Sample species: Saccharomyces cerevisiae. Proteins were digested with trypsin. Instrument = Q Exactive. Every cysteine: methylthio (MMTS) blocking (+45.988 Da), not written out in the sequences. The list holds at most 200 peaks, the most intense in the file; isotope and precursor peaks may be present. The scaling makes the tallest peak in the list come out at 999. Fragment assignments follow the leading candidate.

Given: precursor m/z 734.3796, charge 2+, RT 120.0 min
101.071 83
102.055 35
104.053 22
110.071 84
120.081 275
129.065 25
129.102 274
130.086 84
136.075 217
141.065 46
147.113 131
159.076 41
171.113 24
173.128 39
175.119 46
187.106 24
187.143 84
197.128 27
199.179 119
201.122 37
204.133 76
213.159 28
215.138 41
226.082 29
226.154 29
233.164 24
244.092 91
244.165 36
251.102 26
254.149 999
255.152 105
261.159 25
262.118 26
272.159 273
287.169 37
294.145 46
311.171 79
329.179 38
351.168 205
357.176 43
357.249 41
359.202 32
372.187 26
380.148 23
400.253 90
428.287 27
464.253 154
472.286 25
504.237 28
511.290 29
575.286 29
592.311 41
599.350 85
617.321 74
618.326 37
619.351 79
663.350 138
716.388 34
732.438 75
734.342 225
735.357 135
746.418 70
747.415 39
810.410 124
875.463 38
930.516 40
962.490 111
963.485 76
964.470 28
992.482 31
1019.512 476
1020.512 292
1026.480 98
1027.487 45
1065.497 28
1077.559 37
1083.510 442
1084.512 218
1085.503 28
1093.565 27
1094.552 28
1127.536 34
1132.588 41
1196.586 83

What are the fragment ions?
{"147.113": "y1", "294.145": "y2", "351.168": "y3", "464.253": "y4", "592.311": "y5", "663.350": "y6", "810.410": "y7", "1026.480": "y9", "1083.510": "y10", "1196.586": "y11", "159.076": "b2", "272.159": "b3", "129.102": "y1-H2O", "130.086": "y1-NH3", "287.169": "y3-CH4SO", "400.253": "y4-CH4SO", "575.286": "y5-NH3", "599.350": "y6-CH4SO", "746.418": "y7-CH4SO", "875.463": "y8-CH4SO", "962.490": "y9-CH4SO", "1019.512": "y10-CH4SO", "1065.497": "y10-H2O", "1132.588": "y11-CH4SO", "141.065": "b2-H2O", "254.149": "b3-H2O", "511.290": "b6-H2O", "244.165": "a3", "171.113": "internal-IG", "187.143": "internal-TL-CO", "197.128": "internal-TL-H2O", "215.138": "internal-TL", "101.071": "Q immonium", "102.055": "E immonium", "104.053": "M immonium", "120.081": "F immonium", "255.152": "b3-H2O+i", "747.415": "y7-CH4SO+i", "963.485": "y9-CH4SO+i", "1020.512": "y10-CH4SO+i", "1027.487": "y9+i", "1084.512": "y10+i"}

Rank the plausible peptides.
1) GTLIGSEFAQLGM(ox)K (prob. 99%)

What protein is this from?
Protein NBA1 (NBA1, Q08229), residues 443 to 456.

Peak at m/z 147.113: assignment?
The ion observed at m/z 147.113 is y1. It represents the last residue (K), charge 1+.